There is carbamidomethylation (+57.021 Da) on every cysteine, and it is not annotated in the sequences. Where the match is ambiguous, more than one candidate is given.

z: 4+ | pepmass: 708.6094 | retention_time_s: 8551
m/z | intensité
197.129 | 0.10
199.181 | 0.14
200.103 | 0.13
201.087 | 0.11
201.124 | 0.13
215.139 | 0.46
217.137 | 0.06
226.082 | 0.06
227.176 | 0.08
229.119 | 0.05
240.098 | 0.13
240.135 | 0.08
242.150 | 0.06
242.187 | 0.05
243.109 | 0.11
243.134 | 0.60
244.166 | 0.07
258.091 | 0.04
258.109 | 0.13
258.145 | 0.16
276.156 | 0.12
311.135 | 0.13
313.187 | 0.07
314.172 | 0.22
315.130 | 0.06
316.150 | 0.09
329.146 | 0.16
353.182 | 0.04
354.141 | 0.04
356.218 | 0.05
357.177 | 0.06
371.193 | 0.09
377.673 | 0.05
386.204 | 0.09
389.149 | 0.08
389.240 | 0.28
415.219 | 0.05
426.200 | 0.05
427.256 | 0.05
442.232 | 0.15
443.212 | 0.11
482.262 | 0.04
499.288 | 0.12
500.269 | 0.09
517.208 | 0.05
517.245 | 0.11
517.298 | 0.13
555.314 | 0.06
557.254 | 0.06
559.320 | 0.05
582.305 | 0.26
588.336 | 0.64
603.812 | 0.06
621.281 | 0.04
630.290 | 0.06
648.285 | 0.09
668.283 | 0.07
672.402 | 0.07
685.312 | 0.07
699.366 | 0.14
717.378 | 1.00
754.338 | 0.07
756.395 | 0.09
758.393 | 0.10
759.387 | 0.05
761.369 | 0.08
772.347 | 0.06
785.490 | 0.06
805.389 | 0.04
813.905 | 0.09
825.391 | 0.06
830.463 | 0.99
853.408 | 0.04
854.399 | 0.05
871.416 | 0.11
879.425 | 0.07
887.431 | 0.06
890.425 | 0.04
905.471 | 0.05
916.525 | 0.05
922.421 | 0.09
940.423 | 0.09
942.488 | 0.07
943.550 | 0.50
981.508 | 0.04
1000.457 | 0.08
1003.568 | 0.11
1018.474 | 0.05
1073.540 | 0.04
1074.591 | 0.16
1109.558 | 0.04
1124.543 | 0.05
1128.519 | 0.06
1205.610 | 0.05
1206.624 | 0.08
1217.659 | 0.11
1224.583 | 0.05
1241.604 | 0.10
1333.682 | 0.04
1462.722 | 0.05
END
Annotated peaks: 276.156: y2; 389.240: y3; 517.298: y4; 588.336: y5; 717.378: y6; 830.463: y7; 943.550: y8; 1074.591: y9; 1333.682: y11; 1462.722: y12; 243.134: b2; 314.172: b3; 443.212: b4; 557.254: b5; 685.312: b6; 772.347: b7; 871.416: b8; 1000.457: b9; 1128.519: b10; 1241.604: b11; 813.905: b14 2+; 879.425: b15 2+; 258.145: y2-H2O; 499.288: y4-H2O; 500.269: y4-NH3; 699.366: y6-H2O; 668.283: b6-NH3; 754.338: b7-H2O; 853.408: b8-H2O; 854.399: b8-NH3; 1224.583: b11-NH3; 805.389: b14-NH3 2+; 215.139: a2; 415.219: a4; 199.181: LL-CO internal; 200.103: AQ internal; 201.087: EA internal; 201.124: VE-CO internal; 227.176: LL internal; 229.119: VE internal; 240.098: EQ-H2O internal; 242.150: QL internal; 242.187: LK internal; 243.109: NQ internal; 258.109: EQ internal; 311.135: EAQ-H2O internal; 313.187: AQL internal; 315.130: AEN internal; 316.150: SVE internal; 329.146: EAQ internal; 353.182: EQL-H2O internal; 356.218: LLE internal; 357.177: VEQ internal; 371.193: EQL internal; 386.204: KEQ internal; 389.149: EQM internal; 427.256: LLEA internal; 442.232: LEAQ internal; 517.245: KEQM internal
Rank 1: LEAENQSVEQLKEQMMLLEAQLEK, very strong, 99%
PTMs: none
Explained intensity: 77%
Backbone bonds with an ion: 21 of 23
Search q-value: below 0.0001
Order not shown by the fragments: L1-E2, E23-K24

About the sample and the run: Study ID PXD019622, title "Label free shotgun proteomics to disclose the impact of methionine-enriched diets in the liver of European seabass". This one is from Dicentrarchus labrax. Recorded for this sample: material: liver; time: 85 days of feeding. Digestion was done with trypsin. Instrument = Q Exactive.